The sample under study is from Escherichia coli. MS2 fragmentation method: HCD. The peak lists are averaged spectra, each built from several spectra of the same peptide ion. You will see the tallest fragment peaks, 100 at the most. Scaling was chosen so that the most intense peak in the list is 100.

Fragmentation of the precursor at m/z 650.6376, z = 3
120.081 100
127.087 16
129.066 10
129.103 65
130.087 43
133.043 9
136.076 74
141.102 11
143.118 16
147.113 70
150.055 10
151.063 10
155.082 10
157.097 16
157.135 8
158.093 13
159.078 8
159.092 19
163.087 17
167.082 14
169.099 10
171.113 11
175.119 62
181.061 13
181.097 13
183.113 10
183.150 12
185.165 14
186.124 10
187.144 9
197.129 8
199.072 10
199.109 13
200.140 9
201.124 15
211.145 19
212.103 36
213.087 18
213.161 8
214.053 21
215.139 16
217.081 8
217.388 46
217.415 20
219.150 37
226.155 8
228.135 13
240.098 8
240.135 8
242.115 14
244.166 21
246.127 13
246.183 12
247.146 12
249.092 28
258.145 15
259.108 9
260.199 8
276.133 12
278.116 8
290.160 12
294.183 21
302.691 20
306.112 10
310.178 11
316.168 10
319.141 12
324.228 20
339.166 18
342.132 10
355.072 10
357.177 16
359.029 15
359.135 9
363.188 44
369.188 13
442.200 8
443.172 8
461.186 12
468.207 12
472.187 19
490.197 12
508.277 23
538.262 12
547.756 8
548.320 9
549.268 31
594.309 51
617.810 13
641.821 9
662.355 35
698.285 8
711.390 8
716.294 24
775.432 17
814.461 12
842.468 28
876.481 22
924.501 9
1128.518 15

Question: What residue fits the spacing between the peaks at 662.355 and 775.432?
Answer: With a residue mass of 113.084, leucine or isoleucine (L/I) matches the gap of 113.077.

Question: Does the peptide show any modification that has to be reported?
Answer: Yes. What should be reported: oxidation on M2 and oxidation on M10.

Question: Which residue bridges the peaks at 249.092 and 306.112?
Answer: The residue matching the gap of 57.020 is glycine (G), residue mass 57.021.

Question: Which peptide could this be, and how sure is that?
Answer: TM(ox)GPSPEPNM(ox)TILWSEK
Conf.: very high, 99%

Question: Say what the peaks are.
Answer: 129.103 is y1-H2O+, 130.087 is y1-NH3+, 147.113 is y1+, 159.092 is Imm-W, 242.115 is b3-CH4SO+, 249.092 is b2+, 258.145 is y2-H2O+, 278.116 is a3+, 306.112 is b3+, 339.166 is b4-CH4SO+, 359.135 is internal PNM(ox), 363.188 is y3+, 472.187 is b5-H2O+, 490.197 is b5+, 549.268 is y4+, 617.810 is y10++, 662.355 is y5+, 698.285 is b7-H2O+, 716.294 is b7+, 775.432 is y6+, 876.481 is y7+

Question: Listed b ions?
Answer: b2, b3, b5 and b7.